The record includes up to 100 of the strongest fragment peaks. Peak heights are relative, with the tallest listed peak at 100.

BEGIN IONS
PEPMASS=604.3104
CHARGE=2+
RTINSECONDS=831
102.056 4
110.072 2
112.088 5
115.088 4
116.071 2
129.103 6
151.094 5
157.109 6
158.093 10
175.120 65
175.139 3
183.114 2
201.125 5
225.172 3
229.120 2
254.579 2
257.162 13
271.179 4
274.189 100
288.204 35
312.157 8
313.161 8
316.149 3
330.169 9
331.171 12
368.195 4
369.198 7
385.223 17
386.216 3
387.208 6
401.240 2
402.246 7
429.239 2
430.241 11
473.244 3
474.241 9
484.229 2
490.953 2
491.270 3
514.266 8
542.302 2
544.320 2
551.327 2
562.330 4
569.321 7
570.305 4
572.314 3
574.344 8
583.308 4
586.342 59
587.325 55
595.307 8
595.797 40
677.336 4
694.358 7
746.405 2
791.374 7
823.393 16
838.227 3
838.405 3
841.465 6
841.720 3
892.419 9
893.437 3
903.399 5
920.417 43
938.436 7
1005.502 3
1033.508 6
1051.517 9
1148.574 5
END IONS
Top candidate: RLDEYGGELR
Probability correct: 0.99
Formula: C51H82N16O18; Calculated mass: 1206.5993 Da; Cleavages seen: 8 of 9; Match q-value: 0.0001; Stretches of unproven order: none
Marked peaks: 102.056 imm(E); 112.088 imm(R-NH3); 157.109 y1-H2O; 158.093 y1-NH3; 175.120 y1; 271.179 y2-NH3; 288.204 y2; 330.169 b5-H2O^2+; 368.195 b3-NH3; 385.223 b3; 514.266 b4; 595.307 p-H2O^2+; 595.797 p-NH3^2+; 677.336 b5; 694.358 y6; 791.374 b7; 823.393 y7; 892.419 a8; 903.399 b8-NH3; 920.417 b8; 938.436 y8; 1005.502 a9; 1033.508 b9; 1051.517 y9

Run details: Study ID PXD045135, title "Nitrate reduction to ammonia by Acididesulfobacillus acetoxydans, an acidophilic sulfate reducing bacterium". Sample: Acididesulfobacillus acetoxydans. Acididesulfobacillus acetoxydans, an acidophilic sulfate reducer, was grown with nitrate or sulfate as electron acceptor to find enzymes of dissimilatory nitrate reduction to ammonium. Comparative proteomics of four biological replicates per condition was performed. Sample conditions: strain: DSM 29876; material: cells; medium: anoxic basal medium with glycerol and yeast extract; time: mid-exponential phase; treatment: sulfate as electron acceptor (20 mM sulfate). enzyme=trypsin. Fragmentation was carried out by HCD, with Orbitrap Exploris 480 as the instrument.